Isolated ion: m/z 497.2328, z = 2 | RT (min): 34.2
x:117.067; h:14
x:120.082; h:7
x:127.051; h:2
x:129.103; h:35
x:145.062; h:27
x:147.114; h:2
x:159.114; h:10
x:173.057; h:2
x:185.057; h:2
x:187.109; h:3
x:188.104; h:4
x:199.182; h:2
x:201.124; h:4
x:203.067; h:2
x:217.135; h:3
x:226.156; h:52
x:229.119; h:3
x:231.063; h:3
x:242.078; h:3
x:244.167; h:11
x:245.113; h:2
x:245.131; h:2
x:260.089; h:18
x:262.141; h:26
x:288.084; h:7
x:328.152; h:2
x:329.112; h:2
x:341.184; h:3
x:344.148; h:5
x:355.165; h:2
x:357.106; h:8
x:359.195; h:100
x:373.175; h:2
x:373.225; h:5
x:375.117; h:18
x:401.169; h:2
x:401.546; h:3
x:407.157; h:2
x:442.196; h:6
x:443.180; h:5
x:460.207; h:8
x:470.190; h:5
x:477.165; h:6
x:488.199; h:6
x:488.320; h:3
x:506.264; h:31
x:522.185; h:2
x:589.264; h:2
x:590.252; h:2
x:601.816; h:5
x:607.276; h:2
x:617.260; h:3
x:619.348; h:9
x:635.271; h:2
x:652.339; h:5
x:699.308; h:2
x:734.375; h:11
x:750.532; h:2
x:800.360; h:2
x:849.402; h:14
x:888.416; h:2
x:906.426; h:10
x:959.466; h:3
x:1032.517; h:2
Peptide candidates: {"SGDDLFPKD": "confident, 99%"}
Monoisotopic mass: 992.4451 Da
Error: +6.0 ppm
Explained intensity: 77%
Cleavages seen: 7 of 8
Organism: Homo sapiens
Measured neutral mass: 992.451 Da
Order not shown by the fragments: K8-D9
Peaks accounted for:
- y2, 262.141
- y3, 359.195
- y4, 506.264
- y5, 619.348
- y6, 734.375
- y7, 849.402
- y8, 906.426
- b2, 145.062
- b3, 260.089
- b4, 375.117
- b5, 488.199
- b6, 635.271
- y2-NH3, 245.113
- y3-H2O, 341.184
- y8-H2O, 888.416
- b2-H2O, 127.051
- b3-H2O, 242.078
- b4-H2O, 357.106
- b5-H2O, 470.190
- b6-H2O, 617.260
- a2, 117.067
- a5, 460.207
- a6, 607.276
- internal GD, 173.057
- internal DL-CO, 201.124
- internal DD-CO, 203.067
- internal FP-CO, 217.135
- internal PK, 226.156
- internal DL, 229.119
- internal DD, 231.063
- internal FP, 245.131
- internal GDD, 288.084
- internal DDL, 344.148
- internal FPK, 373.225
- internal GDDL, 401.169
- F immonium, 120.082

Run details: Sample origin: Homo sapiens. Fragmentation used: HCD.